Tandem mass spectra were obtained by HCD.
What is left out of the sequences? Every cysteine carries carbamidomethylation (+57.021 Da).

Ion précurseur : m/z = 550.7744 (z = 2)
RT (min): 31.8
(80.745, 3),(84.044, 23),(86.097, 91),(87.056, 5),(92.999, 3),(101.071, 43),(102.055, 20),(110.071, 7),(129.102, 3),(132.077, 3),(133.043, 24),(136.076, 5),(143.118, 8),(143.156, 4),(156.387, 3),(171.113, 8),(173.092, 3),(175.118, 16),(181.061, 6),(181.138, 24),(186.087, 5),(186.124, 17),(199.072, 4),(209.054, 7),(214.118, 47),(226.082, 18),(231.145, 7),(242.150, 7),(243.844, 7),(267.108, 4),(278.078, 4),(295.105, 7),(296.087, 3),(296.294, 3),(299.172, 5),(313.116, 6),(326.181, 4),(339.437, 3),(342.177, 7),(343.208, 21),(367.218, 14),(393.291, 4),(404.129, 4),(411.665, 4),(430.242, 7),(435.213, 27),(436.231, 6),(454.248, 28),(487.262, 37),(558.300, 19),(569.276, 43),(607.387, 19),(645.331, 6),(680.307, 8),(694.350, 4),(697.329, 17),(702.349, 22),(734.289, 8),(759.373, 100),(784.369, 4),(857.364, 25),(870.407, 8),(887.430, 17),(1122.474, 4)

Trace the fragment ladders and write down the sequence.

For the precursor at m/z 550.7744 in charge state 2+, the neutral mass is 1099.534 Da.

Reading the y ions from the C-terminus, with water plus a proton (19.018) as the start:
y1 175.118: +156.100 = R
y3 343.208: +168.090 = perhaps A + P (order unknown)
y4 430.242: +87.034 = S
y5 487.262: +57.020 = G
y6 558.300: +71.038 = A
y7 645.331: +87.031 = S
y8 702.349: +57.018 = G
y9 759.373: +57.024 = G
y10 887.430: +128.057 = Q
End of the y ladder to MH+: 213.11 = perhaps G + R, or N + V (order unknown)

b ladder from the N-terminus, baseline proton = 1.007:
b2 214.118: +213.111 = perhaps G + R, or N + V (order unknown)
b3 342.177: +128.059 = Q

Sequence with mass gaps: (213.111 Da)QGGSAGS(168.090 Da)R.

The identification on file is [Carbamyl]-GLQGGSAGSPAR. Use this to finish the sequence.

[Carbamyl]-GL accounts for the 213.111 gap (calc. 213.111).
PA accounts for the 168.090 gap (calc. 168.090).
Peptide mass: 1099.537 Da (calculated).

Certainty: firm
Peak labels: 84.044: Imm-Q-NH3, 86.097: Imm-L/I, 101.071: Imm-Q, 175.118: y1+, 186.087: internal QG, 186.124: a2+, 214.118: b2+, 242.150: internal LQ, 299.172: internal LQG, 326.181: y3-NH3+, 342.177: b3+, 343.208: y3+, 430.242: y4+, 435.213: y10-H2O++, 487.262: y5+, 558.300: y6+, 645.331: y7+, 702.349: y8+, 759.373: y9+, 870.407: y10-NH3+, 887.430: y10+